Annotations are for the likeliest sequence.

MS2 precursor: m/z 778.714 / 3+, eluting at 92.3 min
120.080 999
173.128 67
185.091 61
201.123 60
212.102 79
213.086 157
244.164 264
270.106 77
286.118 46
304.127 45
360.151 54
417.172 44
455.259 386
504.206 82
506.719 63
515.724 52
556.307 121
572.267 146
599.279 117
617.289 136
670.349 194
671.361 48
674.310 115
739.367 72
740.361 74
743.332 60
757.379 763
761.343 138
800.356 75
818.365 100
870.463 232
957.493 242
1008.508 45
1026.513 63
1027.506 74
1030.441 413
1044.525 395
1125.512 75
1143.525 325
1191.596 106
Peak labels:
ion	m/z
F immonium	120.080
y7	757.379
b11	1030.441
y10	1044.525
y4	455.259
b12	1143.525
y2	244.164
y9	957.493
y8	870.463
y6	670.349
b2	213.086
b8	761.343
b6	617.289
y5	556.307
b6-H2O	599.279
b7	674.310
y11	1191.596
b9	818.365
b5	504.206
internal-PN	212.102
internal-GPD	270.106
b9-H2O	800.356
b12-H2O	1125.512
y10-NH3	1027.506
y7-H2O	739.367
internal-SL-CO	173.128
y10-H2O	1026.513
a2	185.091
b8-H2O	743.332
internal-SL	201.123
b3	360.151
b4	417.172
Candidate: DPFGSLGSGPDLFSSLSNTPNPK
Match confidence: 0.95
Calculated mass: 2333.1176 Da
Backbone bonds with an ion: 18 of 22
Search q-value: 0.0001
Measured neutral mass: 2333.120 Da
Order not fixed by the main ion series: D1-P2, P10-D11, P20-N21, P22-K23

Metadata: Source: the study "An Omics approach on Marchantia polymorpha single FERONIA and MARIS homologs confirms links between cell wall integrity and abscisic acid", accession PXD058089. Sampled organism(s): Marchantia polymorpha. Recorded for this sample: run type: fraction series; material: thallus with rhizoids; pooled conditions: Tak-1, Tak-2, Mpfer-1, Mpmri-1; extract: strong cation exchange fractionation; fraction: SCX fraction 5. Protein cleavage by trypsin. Precursors were fragmented using HCD; instrument: Q Exactive Plus.